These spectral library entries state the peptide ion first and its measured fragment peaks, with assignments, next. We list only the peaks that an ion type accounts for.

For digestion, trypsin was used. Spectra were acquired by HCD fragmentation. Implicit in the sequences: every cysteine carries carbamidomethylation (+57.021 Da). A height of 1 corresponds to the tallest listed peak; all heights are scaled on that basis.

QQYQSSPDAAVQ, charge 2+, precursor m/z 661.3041
185.0916 = 0.128 [int. SP]
213.0867 = 0.505 [int. PD]
216.0979 = 0.115 [int. QS]
239.1146 = 0.111 [b(2)-H2O+]
240.0980 = 0.248 [b(2)-NH3+]
246.1447 = 1.000 [y(2)+]
257.1246 = 0.201 [b(2)+]
284.1244 = 0.377 [int. PDA]
292.1289 = 0.219 [int. QY]
355.1616 = 0.303 [int. PDAA]
403.1599 = 0.191 [b(3)-NH3+]
420.1880 = 0.301 [b(3)+]
531.2217 = 0.144 [b(4)-NH3+]
548.2474 = 0.184 [b(4)+]
600.2988 = 0.282 [y(6)+]
635.2786 = 0.153 [b(5)+]
704.2997 = 0.313 [b(6)-H2O+]
722.3079 = 0.325 [b(6)+]
916.3773 = 0.190 [b(8)-H2O+]
934.3885 = 0.272 [b(8)+]
1005.4293 = 0.289 [b(9)+]
1058.4586 = 0.230 [b(10)-H2O+]
1059.4451 = 0.173 [b(10)-NH3+]
1076.4602 = 0.729 [b(10)+]
1157.5226 = 0.229 [b(11)-H2O+]
1175.5317 = 0.769 [b(11)+]
Conf.: 99%

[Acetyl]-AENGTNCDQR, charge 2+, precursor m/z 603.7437
175.1191 = 0.447 [y(1)+]
243.0966 = 0.241 [b(2)+]
286.1508 = 0.271 [y(2)-NH3+]
303.1772 = 1.000 [y(2)+]
418.2030 = 0.174 [y(3)+]
482.6964 = 0.300 [y(8)++]
497.2027 = 0.191 [b(5)-H2O+]
538.7068 = 0.234 [y(9)-NH3++]
547.2159 = 0.196 [y(9)++]
578.2350 = 0.345 [y(4)+]
595.2346 = 0.358 [precursor-NH3++]
692.2752 = 0.783 [y(5)+]
793.3228 = 0.350 [y(6)+]
850.3476 = 0.634 [y(7)+]
947.3658 = 0.207 [y(8)-NH3+]
964.3895 = 0.369 [y(8)+]
Conf.: 99%